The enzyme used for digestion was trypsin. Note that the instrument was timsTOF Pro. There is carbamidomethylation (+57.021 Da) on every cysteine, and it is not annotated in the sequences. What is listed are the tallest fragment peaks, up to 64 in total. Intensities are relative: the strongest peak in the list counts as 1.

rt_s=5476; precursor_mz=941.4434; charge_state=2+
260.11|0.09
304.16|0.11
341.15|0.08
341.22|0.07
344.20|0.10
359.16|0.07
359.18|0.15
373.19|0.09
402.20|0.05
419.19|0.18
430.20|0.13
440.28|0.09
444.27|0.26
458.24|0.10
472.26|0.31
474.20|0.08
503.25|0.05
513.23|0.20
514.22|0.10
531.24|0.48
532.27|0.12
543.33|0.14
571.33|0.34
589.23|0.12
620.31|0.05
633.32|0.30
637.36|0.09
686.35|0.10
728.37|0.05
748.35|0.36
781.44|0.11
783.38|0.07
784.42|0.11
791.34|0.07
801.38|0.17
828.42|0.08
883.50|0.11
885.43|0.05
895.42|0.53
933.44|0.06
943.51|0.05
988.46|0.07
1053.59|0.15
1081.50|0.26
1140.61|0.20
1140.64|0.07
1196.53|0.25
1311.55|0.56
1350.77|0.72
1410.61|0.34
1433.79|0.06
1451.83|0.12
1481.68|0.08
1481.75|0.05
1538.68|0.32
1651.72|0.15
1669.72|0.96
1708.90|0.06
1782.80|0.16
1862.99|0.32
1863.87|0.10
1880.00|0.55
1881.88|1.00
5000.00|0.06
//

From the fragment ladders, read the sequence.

The precursor sits at m/z 941.4434 with charge 2+, so the neutral mass is 1880.872 Da.

y ions: C-terminus first, starting mass water plus a proton (19.018):
y2 304.16: +285.14 = a gap that fits E + R, or V + W (order open)
y3 419.19: +115.03 = D
y4 532.27: +113.08 = L/I
y5 633.32: +101.05 = T
y6 748.35: +115.03 = D
y7 895.42: +147.07 = F
y8 1081.50: +186.08 = W
y9 1196.53: +115.03 = D
y10 1311.55: +115.02 = D
y11 1410.61: +99.06 = V
y ion 1538.68: +128.07 = a gap that fits Q, or A + G (order open)
y ion 1669.72: +131.04 = M
y ion 1782.80: +113.08 = L/I
MH+ minus the last y ion: 99.08 = V

Here is the b series, read from the N-terminus and starting from a proton (1.007):
b ion 344.20: +343.19 = an unread stretch
b ion 472.26: +128.06 = a gap that fits Q, or A + G (order open)
b ion 571.33: +99.07 = V
b ion 686.35: +115.02 = D
b ion 801.38: +115.03 = D

Result: VLM[gap 128.06]VDDWFDTLD[gap 285.14], incomplete where a mass is shown. L is written for L/I.

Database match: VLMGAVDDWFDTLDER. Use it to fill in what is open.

128.06 = GA (calculated 128.059)
285.14 = ER (calculated 285.144)
The peptide's calculated mass is 1880.861 Da.

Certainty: almost certain
Annotated peaks: 304.16 -> y2, 419.19 -> y3, 532.27 -> y4, 633.32 -> y5, 748.35 -> y6, 895.42 -> y7, 1081.50 -> y8, 1196.53 -> y9, 1311.55 -> y10, 1410.61 -> y11, 1538.68 -> y13, 1669.72 -> y14, 1782.80 -> y15, 344.20 -> b3, 472.26 -> b5, 571.33 -> b6, 686.35 -> b7, 801.38 -> b8, 1651.72 -> y14-H2O, 783.38 -> b8-H2O, 444.27 -> a5, 543.33 -> a6, 1881.88 -> prec, 260.11 -> internal MGA, 359.18 -> internal MGAV, 373.19 -> internal LMGA